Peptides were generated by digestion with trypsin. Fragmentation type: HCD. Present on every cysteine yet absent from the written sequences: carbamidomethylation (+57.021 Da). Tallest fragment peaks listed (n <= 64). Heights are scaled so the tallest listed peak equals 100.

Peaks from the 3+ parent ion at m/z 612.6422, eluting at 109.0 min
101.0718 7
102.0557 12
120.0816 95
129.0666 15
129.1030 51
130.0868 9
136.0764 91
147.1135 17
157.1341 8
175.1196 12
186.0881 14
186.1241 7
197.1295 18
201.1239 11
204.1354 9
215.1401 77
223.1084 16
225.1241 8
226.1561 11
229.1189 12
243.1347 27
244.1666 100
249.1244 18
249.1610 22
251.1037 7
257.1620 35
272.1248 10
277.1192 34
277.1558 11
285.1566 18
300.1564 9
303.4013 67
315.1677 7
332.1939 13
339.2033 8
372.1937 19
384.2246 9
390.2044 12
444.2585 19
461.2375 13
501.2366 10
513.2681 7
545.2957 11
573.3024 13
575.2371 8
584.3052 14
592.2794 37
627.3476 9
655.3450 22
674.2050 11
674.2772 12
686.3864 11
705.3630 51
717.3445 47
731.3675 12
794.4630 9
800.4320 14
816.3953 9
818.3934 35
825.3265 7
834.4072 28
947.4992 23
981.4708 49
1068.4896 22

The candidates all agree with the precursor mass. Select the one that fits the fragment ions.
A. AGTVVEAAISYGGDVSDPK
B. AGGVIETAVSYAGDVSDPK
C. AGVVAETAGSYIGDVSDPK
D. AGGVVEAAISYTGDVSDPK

Option D: AGGVVEAAISYTGDVSDPK.

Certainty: confident, 99%
Fragment assignments:
101.0718,a2
102.0557,imm(E)
129.0666,b2
129.1030,y1-H2O
130.0868,y1-NH3
136.0764,imm(Y)
147.1135,y1
186.0881,b3
226.1561,y2-H2O
244.1666,y2
257.1620,a4
272.1248,int. EAA
285.1566,b4
300.1564,int. VEA
384.2246,b5
513.2681,b6
545.2957,y5
584.3052,b7
627.3476,a8
655.3450,b8
717.3445,y7
818.3934,y8
1068.4896,y10